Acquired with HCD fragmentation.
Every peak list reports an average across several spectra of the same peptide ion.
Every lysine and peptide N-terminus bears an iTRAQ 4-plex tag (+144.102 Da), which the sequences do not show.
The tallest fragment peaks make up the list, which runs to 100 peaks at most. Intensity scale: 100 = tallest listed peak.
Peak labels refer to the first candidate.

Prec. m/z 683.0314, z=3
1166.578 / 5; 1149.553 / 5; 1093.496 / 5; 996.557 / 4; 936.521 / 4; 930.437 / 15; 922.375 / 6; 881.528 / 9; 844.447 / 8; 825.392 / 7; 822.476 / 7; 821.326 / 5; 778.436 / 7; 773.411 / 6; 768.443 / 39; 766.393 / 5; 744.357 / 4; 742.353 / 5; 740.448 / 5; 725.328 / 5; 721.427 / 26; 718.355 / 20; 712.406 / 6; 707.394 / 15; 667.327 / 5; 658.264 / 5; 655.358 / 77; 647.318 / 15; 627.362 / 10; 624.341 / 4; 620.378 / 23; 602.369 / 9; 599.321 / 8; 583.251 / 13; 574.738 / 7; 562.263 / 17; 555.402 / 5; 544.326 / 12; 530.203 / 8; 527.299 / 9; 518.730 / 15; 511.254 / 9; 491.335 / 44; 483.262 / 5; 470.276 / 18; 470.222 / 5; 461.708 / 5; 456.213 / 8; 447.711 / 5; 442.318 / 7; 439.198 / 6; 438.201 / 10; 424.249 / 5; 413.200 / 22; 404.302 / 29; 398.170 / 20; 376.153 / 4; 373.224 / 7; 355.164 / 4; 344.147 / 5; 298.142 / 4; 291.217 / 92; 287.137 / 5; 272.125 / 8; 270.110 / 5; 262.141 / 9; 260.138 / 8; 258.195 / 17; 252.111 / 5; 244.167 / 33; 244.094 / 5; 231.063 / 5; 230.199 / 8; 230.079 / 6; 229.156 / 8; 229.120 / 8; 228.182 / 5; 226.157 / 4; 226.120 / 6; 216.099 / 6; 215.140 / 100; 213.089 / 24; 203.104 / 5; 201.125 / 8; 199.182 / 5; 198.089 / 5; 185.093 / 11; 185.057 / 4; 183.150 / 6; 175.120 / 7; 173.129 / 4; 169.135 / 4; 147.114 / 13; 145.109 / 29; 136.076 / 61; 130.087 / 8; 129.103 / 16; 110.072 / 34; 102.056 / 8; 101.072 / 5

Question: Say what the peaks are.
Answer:
| m/z | ion |
|---|---|
| 291.22 | y1 |
| 404.30 | y2 |
| 491.34 | y3 |
| 620.38 | y4 |
| 721.43 | y5 |
| 822.48 | y6 |
| 936.52 | y7 |
| 1166.58 | y9 |
| 258.20 | b1 |
| 470.28 | b3 |
| 527.30 | b4 |
| 655.36 | b5 |
| 768.44 | b6 |
| 881.53 | b7 |
| 996.56 | b8 |
| 602.37 | y4-H2O |
| 1149.55 | y9-NH3 |
| 230.20 | a1 |
| 627.36 | a5 |
| 740.45 | a6 |
| 270.11 | PDG internal |
| 344.15 | IDD internal |
| 398.17 | PDGQ internal |
| 511.25 | PDGQI internal |
| 624.34 | PDGQII internal |
| 101.07 | Imm-Q |
| 102.06 | Imm-E |
| 145.11 | intact tag |

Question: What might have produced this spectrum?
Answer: LPDGQIIDDNTTESLK (confidence 99%)

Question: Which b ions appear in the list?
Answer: b1, b3, b4, b5, b6, b7 and b8.